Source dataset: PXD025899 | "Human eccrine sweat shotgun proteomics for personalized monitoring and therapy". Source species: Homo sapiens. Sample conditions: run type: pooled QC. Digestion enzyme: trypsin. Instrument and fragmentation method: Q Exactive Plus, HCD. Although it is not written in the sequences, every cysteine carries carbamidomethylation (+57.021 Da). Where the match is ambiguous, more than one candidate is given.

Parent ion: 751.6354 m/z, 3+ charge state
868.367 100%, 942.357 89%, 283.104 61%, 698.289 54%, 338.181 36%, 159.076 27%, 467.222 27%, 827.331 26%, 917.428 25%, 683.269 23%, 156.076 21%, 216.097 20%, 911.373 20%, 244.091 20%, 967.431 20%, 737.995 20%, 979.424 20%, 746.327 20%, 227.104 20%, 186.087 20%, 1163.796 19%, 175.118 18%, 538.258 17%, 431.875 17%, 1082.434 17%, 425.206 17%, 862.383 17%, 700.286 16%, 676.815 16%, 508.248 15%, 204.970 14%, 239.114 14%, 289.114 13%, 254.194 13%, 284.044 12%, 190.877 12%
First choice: NAAGHGSSGGGGGN[Deamidated]TQDECAEYR, very low; NAAGHGSSGGGGGNTQ[Deamidated]DECAEYR, very low; N[Deamidated]AAGHGSSGGGGGNTQDECAEYR, very low
The doubt is over which residue is modified.
Neutral mass: 2251.884 Da
Assigned peaks for the leading candidate:
* 175.118 = y1
* 338.181 = y2
* 467.222 = y3
* 538.258 = y4
* 698.289 = y5
* 827.331 = y6
* 942.357 = y7
* 186.087 = b2
* 239.114 = b3-H2O
* 289.114 = int(GSSG)